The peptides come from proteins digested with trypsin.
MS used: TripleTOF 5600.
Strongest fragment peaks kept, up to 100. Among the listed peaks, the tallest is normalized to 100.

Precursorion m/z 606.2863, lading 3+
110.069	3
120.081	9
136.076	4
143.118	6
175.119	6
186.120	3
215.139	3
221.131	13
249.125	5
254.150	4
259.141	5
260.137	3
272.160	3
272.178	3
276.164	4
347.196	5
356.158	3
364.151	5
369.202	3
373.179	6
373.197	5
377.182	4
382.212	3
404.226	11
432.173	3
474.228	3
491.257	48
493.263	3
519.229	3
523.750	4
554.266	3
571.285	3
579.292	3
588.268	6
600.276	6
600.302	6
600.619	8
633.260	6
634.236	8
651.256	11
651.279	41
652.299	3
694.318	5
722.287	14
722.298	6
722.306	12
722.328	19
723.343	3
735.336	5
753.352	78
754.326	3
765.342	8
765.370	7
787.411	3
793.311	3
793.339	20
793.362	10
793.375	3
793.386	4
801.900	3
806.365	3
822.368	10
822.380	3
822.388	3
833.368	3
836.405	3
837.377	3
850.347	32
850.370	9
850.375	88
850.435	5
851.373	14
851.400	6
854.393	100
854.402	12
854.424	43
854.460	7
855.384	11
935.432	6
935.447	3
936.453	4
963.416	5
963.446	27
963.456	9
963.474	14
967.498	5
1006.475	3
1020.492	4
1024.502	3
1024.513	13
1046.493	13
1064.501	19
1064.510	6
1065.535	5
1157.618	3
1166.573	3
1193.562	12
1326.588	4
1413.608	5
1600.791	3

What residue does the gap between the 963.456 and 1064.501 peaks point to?
The gap equals 101.045 and corresponds to threonine (T), which has a residue mass of 101.048.

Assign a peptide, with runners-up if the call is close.
RSEYDAAGITFDSGATR
Confidence in the match: 0.99

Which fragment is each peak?
- y1 +R, 175.12
- y2 +T, 276.16
- y3 +A, 347.20
- y4 +G, 404.23
- y5 +S, 491.26
- y7 +FD, 753.35
- y7²⁺, 377.18
- y8 +T, 854.40
- y9 +I, 967.50
- y10 +G, 1024.50
- y12 +AA, 1166.57
- b3 +RSE, 373.18
- b5 +YD, 651.28
- b6 +A, 722.31
- b7 +A, 793.34
- b8 +G, 850.37
- b9 +I, 963.46
- b10 +T, 1064.50
- b12 +FD, 1326.59
- b13 +S, 1413.61
- y2-NH3, 259.14
- y5-NH3, 474.23
- y6-H2O, 588.27
- y7-H2O, 735.34
- y8-H2O, 836.41
- y8-NH3, 837.38
- y10-H2O, 1006.48
- y16-NH3²⁺, 822.37
- b3-NH3, 356.16
- b4-NH3, 519.23
- b5-H2O, 633.26
- b5-NH3, 634.24
- b10-H2O, 1046.49
- b10-H2O²⁺, 523.75
- b11-H2O, 1193.56
- a6, 694.32
- a7, 765.34
- a9, 935.45
- p-H2O³⁺, 600.28
- p-NH3³⁺, 600.62
- int. IT, 215.14
- int. TF-CO, 221.13
- int. TF, 249.13
- int. GIT-H2O, 254.15
- int. GIT, 272.16
- int. TFD, 364.15
- Imm-F, 120.08
- Imm-Y, 136.08

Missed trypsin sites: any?
1; cleavage was missed after R1.

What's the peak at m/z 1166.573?
At m/z 1166.573 the ion is y12, which denotes the last 12 residues (AAGITFDSGATR), charge 1+.

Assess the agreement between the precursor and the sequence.
The error is -0.9 ppm, given a calculated m/z of 606.2869.

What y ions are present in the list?
y1, y2, y3, y4, y5, y7, y8, y9, y10 and y12.